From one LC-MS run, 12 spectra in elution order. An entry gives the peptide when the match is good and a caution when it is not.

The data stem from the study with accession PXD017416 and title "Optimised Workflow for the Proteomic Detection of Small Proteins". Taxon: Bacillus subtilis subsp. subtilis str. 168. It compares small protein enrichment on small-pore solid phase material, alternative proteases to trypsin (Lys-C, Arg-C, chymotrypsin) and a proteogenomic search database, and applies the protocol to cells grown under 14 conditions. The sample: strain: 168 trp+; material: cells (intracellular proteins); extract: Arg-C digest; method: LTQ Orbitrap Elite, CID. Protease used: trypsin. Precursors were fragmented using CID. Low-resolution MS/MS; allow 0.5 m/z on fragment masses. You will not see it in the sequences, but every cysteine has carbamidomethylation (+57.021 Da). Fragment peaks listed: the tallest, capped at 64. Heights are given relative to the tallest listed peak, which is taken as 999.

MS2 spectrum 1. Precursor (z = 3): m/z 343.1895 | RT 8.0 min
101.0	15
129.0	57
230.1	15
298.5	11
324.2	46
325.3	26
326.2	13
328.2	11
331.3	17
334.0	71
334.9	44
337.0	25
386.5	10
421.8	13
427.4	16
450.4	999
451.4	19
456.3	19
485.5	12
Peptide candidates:
#1 GAGANPEVGKK 80%
#2 other 20%
Marked peaks: [(450.4, "y9++"), (324.2, "y10+++")]

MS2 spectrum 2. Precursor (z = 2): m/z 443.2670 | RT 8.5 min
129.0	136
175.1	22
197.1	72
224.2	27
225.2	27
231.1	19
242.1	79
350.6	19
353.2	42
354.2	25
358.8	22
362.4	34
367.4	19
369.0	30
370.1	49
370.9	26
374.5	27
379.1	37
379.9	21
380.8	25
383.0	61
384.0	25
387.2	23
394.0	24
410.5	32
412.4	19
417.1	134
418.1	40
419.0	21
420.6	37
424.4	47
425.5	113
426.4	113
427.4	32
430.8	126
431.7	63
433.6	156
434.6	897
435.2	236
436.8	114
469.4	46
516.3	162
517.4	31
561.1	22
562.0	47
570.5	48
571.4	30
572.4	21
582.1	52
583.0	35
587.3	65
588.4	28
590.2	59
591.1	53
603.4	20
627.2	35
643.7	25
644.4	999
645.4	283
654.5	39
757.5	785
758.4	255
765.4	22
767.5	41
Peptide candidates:
#1 KLGAVQNR 99%
Marked peaks: [(175.1, "y1"), (417.1, "y3"), (516.3, "y4"), (587.3, "y5"), (644.4, "y6"), (757.5, "y7"), (242.1, "b2"), (370.1, "b4"), (469.4, "b5"), (224.2, "b2-H2O"), (225.2, "b2-NH3"), (353.2, "b4-NH3"), (434.6, "prec-H2O++"), (435.2, "prec-NH3++"), (418.1, "y3 M+1"), (517.4, "y4 M+1"), (588.4, "y5 M+1"), (645.4, "y6 M+1"), (758.4, "y7 M+1")]

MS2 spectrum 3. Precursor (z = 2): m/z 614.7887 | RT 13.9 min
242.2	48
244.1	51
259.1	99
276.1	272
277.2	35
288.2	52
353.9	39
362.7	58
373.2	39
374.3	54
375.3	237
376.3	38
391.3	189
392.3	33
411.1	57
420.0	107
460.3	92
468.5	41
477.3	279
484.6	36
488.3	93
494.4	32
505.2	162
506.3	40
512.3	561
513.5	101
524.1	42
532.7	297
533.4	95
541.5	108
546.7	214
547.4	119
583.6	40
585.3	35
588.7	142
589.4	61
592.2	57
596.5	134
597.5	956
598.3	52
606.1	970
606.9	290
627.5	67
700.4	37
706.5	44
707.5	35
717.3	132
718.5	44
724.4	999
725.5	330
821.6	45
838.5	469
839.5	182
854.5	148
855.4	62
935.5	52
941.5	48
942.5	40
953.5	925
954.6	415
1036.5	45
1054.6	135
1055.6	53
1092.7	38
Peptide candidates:
#1 FQDNPDHSIR 99%
Marked peaks: [(288.2, "y2"), (375.3, "y3"), (512.3, "y4"), (627.5, "y5"), (724.4, "y6"), (838.5, "y7"), (420.0, "y7++"), (953.5, "y8"), (541.5, "y9++"), (276.1, "b2"), (391.3, "b3"), (505.2, "b4"), (717.3, "b6"), (854.5, "b7"), (941.5, "b8"), (1054.6, "b9"), (494.4, "y4-H2O"), (706.5, "y6-H2O"), (935.5, "y8-H2O"), (259.1, "b2-NH3"), (373.2, "b3-H2O"), (374.3, "b3-NH3"), (488.3, "b4-NH3"), (585.3, "b5-NH3"), (700.4, "b6-NH3"), (1036.5, "b9-H2O"), (477.3, "a4 or y8++"), (606.1, "prec-H2O++"), (376.3, "y3 M+1"), (392.3, "b3 M+1"), (506.3, "b4 M+1"), (513.5, "y4 M+1"), (718.5, "b6 M+1"), (725.5, "y6 M+1"), (839.5, "y7 M+1"), (855.4, "b7 M+1"), (954.6, "y8 M+1"), (1055.6, "b9 M+1")]

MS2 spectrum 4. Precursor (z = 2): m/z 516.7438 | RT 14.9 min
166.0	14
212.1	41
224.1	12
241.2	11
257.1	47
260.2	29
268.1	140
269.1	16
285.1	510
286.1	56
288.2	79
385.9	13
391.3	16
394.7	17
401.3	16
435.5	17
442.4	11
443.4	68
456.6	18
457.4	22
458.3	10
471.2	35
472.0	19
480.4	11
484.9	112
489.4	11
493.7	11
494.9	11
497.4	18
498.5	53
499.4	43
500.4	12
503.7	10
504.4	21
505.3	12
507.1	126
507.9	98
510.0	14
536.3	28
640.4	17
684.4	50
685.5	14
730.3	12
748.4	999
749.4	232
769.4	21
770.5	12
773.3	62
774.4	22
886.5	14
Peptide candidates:
#1 FHPDM(+15.99)EIK 95%
Marked peaks: [(260.2, "y2"), (536.3, "y4"), (748.4, "y6"), (443.4, "y7++"), (285.1, "b2"), (773.3, "b6"), (268.1, "b2-NH3"), (257.1, "a2"), (749.4, "y6 M+1"), (774.4, "b6 M+1")]

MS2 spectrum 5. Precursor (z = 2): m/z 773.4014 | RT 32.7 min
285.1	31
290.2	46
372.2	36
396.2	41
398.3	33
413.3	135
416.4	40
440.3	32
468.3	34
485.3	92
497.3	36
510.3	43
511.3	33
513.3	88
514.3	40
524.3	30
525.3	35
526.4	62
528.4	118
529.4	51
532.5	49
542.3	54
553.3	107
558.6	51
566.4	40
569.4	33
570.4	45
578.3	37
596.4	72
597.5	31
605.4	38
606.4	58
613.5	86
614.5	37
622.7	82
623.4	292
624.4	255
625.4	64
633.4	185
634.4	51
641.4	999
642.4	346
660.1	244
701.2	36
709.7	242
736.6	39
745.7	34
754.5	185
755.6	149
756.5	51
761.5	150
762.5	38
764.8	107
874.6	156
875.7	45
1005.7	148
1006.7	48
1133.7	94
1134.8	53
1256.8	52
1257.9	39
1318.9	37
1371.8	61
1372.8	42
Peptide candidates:
#1 GAVGQQMLKTLEDR 99%
Marked peaks: [(290.2, "y2"), (532.5, "y4"), (633.4, "y5"), (761.5, "y6"), (874.6, "y7"), (1005.7, "y8"), (1133.7, "y9"), (1318.9, "y11"), (660.1, "y11++"), (709.7, "y12++"), (285.1, "b4"), (413.3, "b5"), (1256.8, "b12"), (1371.8, "b13"), (396.2, "b5-NH3"), (524.3, "b6-NH3"), (513.3, "a6"), (764.8, "prec-H2O++"), (634.4, "y5 M+1"), (762.5, "y6 M+1"), (875.7, "y7 M+1"), (1006.7, "y8 M+1"), (1134.8, "y9 M+1"), (1257.9, "b12 M+1"), (1372.8, "b13 M+1")]

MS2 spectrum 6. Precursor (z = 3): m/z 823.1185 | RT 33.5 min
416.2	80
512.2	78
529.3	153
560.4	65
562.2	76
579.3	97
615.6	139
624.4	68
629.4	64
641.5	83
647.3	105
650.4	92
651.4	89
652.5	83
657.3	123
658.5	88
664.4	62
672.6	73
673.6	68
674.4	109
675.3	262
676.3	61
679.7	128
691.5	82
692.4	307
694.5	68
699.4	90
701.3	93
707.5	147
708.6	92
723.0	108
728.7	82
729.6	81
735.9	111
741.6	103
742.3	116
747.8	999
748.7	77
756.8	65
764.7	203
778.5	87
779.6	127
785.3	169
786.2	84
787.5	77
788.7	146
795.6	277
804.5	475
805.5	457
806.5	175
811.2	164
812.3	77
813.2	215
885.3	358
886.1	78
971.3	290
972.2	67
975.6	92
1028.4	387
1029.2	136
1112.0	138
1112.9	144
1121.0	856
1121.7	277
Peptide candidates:
#1 LIGQN(+0.98)GDQLGIKSRQEALEIAGR 75%
#2 LIGQNGDQLGIKSRQEALEIAGR picked at isotope +1 5%
#3 other 20%
Marked peaks, assuming the first: [(416.2, "y4"), (615.6, "y11++"), (679.7, "y12++"), (735.9, "y13++"), (764.7, "y14++"), (885.3, "y16++"), (971.3, "y18++"), (1028.4, "y19++"), (1121.0, "y21++"), (747.8, "y21+++"), (699.4, "b7"), (741.6, "b14++")]

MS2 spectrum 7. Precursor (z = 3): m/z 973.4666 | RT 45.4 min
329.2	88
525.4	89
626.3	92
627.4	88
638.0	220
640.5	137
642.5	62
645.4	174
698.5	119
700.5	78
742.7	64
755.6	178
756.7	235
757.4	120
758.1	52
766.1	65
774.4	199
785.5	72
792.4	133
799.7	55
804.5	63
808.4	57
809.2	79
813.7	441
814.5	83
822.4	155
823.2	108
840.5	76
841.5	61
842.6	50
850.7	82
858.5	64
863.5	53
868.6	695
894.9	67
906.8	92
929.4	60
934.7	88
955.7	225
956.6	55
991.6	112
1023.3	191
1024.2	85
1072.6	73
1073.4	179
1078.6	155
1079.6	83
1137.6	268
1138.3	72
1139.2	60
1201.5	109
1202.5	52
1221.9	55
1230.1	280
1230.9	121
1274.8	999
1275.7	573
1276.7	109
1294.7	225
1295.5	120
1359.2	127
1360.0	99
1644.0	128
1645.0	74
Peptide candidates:
#1 YYAGWCTKITGQTIPVSGAYFNYTR picked at isotope +1 90%
Marked peaks: [(700.5, "y5"), (863.5, "y6"), (934.7, "y7"), (991.6, "y8"), (1078.6, "y9"), (1274.8, "y11"), (638.0, "y11++"), (809.2, "y14++"), (766.1, "b13++"), (1644.0, "b14"), (813.7, "b14-H2O++"), (1079.6, "y9 M+1"), (1275.7, "y11 M+1"), (1645.0, "b14 M+1")]

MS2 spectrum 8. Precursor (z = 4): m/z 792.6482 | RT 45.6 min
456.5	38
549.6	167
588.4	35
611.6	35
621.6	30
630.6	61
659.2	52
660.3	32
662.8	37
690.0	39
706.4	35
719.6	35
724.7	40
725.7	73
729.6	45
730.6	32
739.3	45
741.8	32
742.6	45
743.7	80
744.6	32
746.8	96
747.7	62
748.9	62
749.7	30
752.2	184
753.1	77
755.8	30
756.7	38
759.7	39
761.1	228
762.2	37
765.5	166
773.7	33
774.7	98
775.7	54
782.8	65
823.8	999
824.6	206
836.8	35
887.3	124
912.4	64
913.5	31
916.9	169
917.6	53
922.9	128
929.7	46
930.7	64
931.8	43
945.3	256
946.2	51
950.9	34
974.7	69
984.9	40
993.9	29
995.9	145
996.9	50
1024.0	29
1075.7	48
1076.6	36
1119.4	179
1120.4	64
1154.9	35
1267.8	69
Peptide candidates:
#1 GKNTPFN(+0.98)GISCTGWPVATIAAGKLAYEEGR picked at isotope +1 50%
#2 GKNTPFNGISCTGWPVATIAAGKLAYEEGR picked at isotope +2 30%
#3 GKN(+0.98)TPFNGISCTGWPVATIAAGKLAYEEGR picked at isotope +1 10%
Marked peaks, assuming the first: [(774.7, "y15++"), (823.8, "y16++"), (549.6, "y16+++"), (995.9, "y19++"), (1119.4, "y21++"), (746.8, "y21+++"), (922.9, "y26+++"), (916.9, "y17++ or y26-H2O+++"), (945.3, "y18++ or b18++")]

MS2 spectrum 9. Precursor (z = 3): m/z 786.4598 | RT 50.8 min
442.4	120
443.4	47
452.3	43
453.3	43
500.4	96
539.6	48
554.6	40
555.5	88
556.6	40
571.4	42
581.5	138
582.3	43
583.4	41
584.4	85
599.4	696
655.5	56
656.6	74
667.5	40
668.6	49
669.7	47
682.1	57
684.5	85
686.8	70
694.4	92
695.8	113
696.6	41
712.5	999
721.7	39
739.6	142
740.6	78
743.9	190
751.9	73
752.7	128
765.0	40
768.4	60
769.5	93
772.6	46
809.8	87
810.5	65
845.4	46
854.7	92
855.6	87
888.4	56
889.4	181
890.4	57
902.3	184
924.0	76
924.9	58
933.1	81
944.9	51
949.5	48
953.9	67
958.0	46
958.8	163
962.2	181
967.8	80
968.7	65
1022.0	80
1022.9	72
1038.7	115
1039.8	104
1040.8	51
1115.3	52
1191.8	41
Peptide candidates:
#1 KSVHEPLQ(+0.98)TGIKAIDALIPIGR 55%
#2 other 45%
Marked peaks: [(442.4, "y4"), (555.5, "y5"), (668.6, "y6"), (739.6, "y7"), (854.7, "y8"), (967.8, "y9"), (1038.7, "y10"), (584.4, "y11++"), (889.4, "y17++"), (1115.3, "y21++"), (581.5, "b5"), (1191.8, "b11"), (695.8, "b13++"), (752.7, "b14++"), (902.3, "b17++"), (958.8, "b18++"), (443.4, "y4 M+1"), (556.6, "y5 M+1"), (582.3, "b5 M+1"), (740.6, "y7 M+1")]

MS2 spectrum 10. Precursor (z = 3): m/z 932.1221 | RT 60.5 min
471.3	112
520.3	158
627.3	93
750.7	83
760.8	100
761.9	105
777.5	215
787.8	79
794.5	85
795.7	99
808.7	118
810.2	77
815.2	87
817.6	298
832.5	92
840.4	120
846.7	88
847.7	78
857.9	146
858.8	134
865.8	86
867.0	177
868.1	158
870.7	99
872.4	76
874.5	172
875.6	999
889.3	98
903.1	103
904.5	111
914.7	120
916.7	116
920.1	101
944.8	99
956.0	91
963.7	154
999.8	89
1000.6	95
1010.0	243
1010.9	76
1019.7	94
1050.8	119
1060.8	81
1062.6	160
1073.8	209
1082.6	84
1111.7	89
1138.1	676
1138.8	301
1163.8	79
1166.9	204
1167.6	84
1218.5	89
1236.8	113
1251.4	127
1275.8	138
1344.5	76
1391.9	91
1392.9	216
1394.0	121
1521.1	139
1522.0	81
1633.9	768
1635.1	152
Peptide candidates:
#1 HTAAYDALIADYLTNVVGEKEPEQF 90%
Marked peaks: [(520.3, "y4"), (777.5, "y6"), (963.7, "y8"), (1062.6, "y9"), (1275.8, "y11"), (920.1, "y16++"), (1633.9, "b15"), (817.6, "b15++"), (867.0, "b16++"), (916.7, "b17++"), (1010.0, "b19++"), (1073.8, "b20++"), (1138.1, "b21++"), (1251.4, "b23++"), (875.6, "y15-H2O++"), (808.7, "b15-H2O++"), (1000.6, "b19-H2O++"), (1635.1, "b15 M+1")]

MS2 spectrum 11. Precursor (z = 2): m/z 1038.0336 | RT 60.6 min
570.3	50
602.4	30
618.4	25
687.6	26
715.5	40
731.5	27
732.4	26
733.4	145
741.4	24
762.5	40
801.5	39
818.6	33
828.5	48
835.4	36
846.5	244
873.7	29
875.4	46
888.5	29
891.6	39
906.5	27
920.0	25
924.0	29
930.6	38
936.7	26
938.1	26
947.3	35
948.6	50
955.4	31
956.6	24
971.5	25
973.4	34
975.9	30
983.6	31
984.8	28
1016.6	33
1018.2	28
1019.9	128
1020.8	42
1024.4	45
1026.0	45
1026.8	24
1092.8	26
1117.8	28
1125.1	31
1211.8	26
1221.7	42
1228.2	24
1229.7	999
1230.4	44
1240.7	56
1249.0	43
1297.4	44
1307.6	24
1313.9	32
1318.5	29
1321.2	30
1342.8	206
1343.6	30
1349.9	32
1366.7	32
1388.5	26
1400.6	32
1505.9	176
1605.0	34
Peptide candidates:
#1 DILEVYLPEQLSEEELR 99%
Marked peaks: [(762.5, "y6"), (875.4, "y7"), (1229.7, "y10"), (1342.8, "y11"), (1505.9, "y12"), (1605.0, "y13"), (570.3, "b5"), (733.4, "b6"), (846.5, "b7"), (1313.9, "b11"), (1211.8, "y10-H2O"), (715.5, "b6-H2O"), (828.5, "b7-H2O"), (818.6, "a7"), (1343.6, "y11 M+1")]

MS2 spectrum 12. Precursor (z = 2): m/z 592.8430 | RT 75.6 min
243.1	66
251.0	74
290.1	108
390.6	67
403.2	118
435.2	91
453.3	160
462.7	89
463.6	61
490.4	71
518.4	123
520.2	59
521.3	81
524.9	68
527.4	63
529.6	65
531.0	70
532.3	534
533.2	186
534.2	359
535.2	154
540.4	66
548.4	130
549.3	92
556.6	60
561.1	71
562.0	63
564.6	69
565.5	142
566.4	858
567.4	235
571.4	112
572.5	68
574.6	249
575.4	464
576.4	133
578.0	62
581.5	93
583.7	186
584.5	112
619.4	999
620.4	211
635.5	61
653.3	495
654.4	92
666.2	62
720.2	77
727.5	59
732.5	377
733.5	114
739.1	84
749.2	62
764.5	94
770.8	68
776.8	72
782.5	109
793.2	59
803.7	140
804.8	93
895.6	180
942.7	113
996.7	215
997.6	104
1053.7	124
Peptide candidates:
#1 EIPIISELTGL 99%
Marked peaks: [(290.1, "y3"), (403.2, "y4"), (532.3, "y5"), (619.4, "y6"), (732.5, "y7"), (942.7, "y9"), (243.1, "b2"), (453.3, "b4"), (566.4, "b5"), (653.3, "b6"), (782.5, "b7"), (895.6, "b8"), (996.7, "b9"), (1053.7, "b10"), (435.2, "b4-H2O"), (548.4, "b5-H2O"), (635.5, "b6-H2O"), (764.5, "b7-H2O"), (583.7, "prec-H2O++"), (533.2, "y5 M+1"), (567.4, "b5 M+1"), (620.4, "y6 M+1"), (654.4, "b6 M+1"), (733.5, "y7 M+1"), (997.6, "b9 M+1")]